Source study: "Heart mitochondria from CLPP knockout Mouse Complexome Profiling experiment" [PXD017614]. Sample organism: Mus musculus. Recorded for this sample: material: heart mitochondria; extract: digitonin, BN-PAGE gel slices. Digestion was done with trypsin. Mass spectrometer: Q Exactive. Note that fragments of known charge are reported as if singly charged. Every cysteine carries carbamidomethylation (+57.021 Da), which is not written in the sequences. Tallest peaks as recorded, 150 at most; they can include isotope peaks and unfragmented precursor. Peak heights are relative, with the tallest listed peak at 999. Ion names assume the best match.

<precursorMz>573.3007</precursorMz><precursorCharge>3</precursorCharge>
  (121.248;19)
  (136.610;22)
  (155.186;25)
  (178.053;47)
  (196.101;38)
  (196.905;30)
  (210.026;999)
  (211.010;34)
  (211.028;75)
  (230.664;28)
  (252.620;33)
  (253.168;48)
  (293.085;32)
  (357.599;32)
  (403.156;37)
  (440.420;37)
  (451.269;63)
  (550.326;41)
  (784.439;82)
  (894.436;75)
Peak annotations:
253.168: b2-NH3
451.269: y3
550.326: y4
894.436: y8
Ranking: {"IRPTVQEDGGDVIYR": 0.60}